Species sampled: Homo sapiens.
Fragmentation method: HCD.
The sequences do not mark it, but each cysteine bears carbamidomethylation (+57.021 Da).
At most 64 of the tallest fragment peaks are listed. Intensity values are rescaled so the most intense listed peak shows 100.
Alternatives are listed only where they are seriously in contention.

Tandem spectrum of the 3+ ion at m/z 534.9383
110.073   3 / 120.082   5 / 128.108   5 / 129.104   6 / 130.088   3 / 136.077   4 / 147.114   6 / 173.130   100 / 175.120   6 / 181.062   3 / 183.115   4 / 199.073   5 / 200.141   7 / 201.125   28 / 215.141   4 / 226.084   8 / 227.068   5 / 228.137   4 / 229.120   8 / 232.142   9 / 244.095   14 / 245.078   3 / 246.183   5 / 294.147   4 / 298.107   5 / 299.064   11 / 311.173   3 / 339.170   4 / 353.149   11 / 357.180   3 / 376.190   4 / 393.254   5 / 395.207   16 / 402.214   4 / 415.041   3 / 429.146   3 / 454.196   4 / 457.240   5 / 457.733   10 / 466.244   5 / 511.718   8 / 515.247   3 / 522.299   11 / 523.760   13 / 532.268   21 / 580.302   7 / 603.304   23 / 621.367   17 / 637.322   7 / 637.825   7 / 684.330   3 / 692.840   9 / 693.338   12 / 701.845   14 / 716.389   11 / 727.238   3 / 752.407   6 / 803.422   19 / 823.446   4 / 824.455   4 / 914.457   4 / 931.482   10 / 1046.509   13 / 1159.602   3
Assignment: SIENLDQSLAHYGR
Confidence in the match: confident, 99%
Modified residues: none; Precursor mass error: +8.3 ppm; Share of listed intensity explained: 73%; Backbone bonds with an ion: 12 of 13; Protein match: Proto-oncogene vav (VAV1, P15498); Residues: 389-402; Organism: Homo sapiens; Residues the ladder does not order: S1-I2
Fragment ions: Imm-H at 110.073, Imm-Y at 136.077, a2 at 173.130, y1 at 175.120, b2-H2O at 183.115, internal NL-CO at 200.141, b2 at 201.125, internal EN-H2O at 226.084, internal NL at 228.137, internal LD at 229.120, y2 at 232.142, internal EN at 244.095, internal IEN-H2O at 339.170, internal IEN at 357.180, y3 at 395.207, y7^2 at 402.214, y8-H2O^2 at 457.240, y8-NH3^2 at 457.733, y8^2 at 466.244, y9-NH3^2 at 515.247, y9^2 at 523.760, y4 at 532.268, y10^2 at 580.302, y5 at 603.304, y11^2 at 637.322, y11^2 iso1 at 637.825, y12-H2O^2 at 692.840, y12-NH3^2 at 693.338, y12^2 at 701.845, y6 at 716.389, y7 at 803.422, y8-NH3 at 914.457, y8 at 931.482, y9 at 1046.509, y10 at 1159.602